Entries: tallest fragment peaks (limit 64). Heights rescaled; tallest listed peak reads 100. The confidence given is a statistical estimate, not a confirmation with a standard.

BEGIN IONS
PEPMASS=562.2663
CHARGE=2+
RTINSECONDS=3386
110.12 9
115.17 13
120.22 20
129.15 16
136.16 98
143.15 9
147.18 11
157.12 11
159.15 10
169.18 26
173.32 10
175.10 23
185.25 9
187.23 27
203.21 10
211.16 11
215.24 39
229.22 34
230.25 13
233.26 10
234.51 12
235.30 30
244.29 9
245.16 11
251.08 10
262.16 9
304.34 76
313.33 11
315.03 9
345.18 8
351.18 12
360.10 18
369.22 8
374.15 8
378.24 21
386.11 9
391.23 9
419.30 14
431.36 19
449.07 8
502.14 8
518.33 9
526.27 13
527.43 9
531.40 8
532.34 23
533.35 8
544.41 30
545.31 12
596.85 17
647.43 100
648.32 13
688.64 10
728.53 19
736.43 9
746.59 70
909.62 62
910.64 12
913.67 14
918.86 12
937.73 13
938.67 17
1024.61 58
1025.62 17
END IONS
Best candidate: VDYVDLDER (firm, 99%)
Mods: none | Theoretical neutral mass: 1122.5193 Da | Intensity explained: 52% | Bond coverage: 8 of 8 | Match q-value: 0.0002 | From protein: NADH dehydrogenase II (DR_0950, Q9RVS2) | Position in protein: 72-80 | Species: Deinococcus radiodurans | Order taken from the database: none
Identified fragments:
175.10 → y1
304.34 → y2
419.30 → y3
532.34 → y4
647.43 → y5
746.59 → y6
374.15 → y6^2+
909.62 → y7
1024.61 → y8
215.24 → b2
378.24 → b3
187.23 → a2
136.16 → imm(Y)
533.35 → y4 iso1
648.32 → y5 iso1
910.64 → y7 iso1
1025.62 → y8 iso1

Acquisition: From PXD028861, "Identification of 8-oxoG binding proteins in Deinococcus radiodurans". In terms of species, the sample is from Deinococcus radiodurans R1 = ATCC 13939 = DSM 20539. Digestion of the proteins employed trypsin. The spectra were recorded with HCD fragmentation. Fragment masses are of low resolution, good to about 0.5 m/z.